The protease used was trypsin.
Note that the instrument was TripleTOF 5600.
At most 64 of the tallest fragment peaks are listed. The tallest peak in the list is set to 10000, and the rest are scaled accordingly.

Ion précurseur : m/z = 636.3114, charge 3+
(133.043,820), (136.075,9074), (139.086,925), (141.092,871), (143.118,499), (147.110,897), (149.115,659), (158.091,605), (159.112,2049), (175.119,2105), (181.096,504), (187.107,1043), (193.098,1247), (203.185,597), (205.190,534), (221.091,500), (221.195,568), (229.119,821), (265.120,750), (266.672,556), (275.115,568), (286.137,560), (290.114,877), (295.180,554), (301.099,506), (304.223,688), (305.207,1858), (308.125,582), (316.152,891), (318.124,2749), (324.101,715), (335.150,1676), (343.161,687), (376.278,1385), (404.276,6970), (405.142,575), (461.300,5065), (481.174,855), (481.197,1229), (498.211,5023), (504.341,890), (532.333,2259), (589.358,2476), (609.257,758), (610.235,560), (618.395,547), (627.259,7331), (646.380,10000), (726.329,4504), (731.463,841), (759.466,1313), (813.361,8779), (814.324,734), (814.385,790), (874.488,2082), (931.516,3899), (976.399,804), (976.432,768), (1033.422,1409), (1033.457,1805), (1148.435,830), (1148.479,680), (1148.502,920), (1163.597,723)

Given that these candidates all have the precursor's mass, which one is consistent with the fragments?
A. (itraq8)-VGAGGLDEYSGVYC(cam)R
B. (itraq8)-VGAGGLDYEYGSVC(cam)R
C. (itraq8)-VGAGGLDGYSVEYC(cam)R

Choose C, (itraq8)-VGAGGLDGYSVEYC(cam)R. b and y ions matched: 12 for A, 11 for B and 17 for C.

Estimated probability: 99%
Fragment ions:
133.043 → immonium C(cam)
136.075 → immonium Y
158.091 → y1-NH3
159.112 → int. SV-CO
175.119 → y1
187.107 → int. SV
193.098 → int. GY-CO
221.091 → int. GY
229.119 → int. LD
286.137 → int. GLD
290.114 → int. GYS-H2O
308.125 → int. GYS
316.152 → int. SVE
318.124 → y2-NH3
324.101 → int. YC(cam)
335.150 → y2
343.161 → int. GGLD
404.276 → b1
461.300 → b2
498.211 → y3
504.341 → a3
532.333 → b3
589.358 → b4
609.257 → y4-H2O
610.235 → y4-NH3
627.259 → y4
646.380 → b5
726.329 → y5
759.466 → b6
813.361 → y6
874.488 → b7
931.516 → b8
976.432 → y7
1033.457 → y8
1148.479 → y9
1163.597 → b10-H2O